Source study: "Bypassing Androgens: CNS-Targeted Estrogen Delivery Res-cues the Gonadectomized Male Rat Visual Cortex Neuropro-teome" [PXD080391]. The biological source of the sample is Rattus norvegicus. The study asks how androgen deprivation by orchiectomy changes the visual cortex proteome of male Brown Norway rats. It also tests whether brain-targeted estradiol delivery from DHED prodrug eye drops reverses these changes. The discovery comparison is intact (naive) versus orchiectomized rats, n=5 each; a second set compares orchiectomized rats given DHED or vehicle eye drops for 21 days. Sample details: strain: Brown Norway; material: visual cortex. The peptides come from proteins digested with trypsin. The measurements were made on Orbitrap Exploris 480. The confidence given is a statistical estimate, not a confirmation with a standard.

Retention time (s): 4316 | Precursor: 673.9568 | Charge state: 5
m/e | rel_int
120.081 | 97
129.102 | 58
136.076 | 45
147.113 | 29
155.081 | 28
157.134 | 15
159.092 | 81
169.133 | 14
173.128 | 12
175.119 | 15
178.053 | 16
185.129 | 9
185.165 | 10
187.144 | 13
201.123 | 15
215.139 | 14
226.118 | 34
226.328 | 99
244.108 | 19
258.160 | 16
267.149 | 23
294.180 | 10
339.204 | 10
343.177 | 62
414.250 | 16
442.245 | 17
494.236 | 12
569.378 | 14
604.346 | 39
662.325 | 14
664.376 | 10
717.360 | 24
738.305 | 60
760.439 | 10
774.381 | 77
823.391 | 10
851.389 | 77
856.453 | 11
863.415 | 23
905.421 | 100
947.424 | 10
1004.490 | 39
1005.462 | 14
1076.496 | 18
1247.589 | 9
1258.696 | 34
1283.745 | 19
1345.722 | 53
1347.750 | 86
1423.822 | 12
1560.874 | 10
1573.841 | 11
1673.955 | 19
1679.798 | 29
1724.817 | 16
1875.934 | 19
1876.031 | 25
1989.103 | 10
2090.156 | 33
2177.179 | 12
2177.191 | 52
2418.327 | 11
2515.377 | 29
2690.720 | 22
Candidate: AADHVEDLPGALSTLSDLHAHKLRVDPVNFK (99%)
Theoretical neutral mass: 3364.7528 Da | Error: -1.5 ppm | Explained intensity: 34% | Backbone bonds with an ion: 16 of 30 | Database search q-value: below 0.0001 | Observed mass: 3364.748 Da
Assigned peaks: 120.081 = Imm-F, 129.102 = y1-H2O, 147.113 = y1, 226.118 = int(PGA), 294.180 = y2, 339.204 = int(LPGA), 494.236 = b5, 604.346 = y5, 738.305 = b7, 823.391 = a8, 851.389 = b8, 1005.462 = b10, 1076.496 = b11, 1423.822 = y12, 1560.874 = y13, 1673.955 = y14, 1876.031 = y16, 1989.103 = y17, 2090.156 = y18, 2177.179 = y19, 2418.327 = y22, 2515.377 = y23
Looks chimeric with: VGWVMGPDNIMK (2+, m/z 673.83): 343.177 = b3, 442.245 = b4, 717.360 = y6, 774.381 = y7, 905.421 = y8, 1004.490 = y9, 1247.589 = y11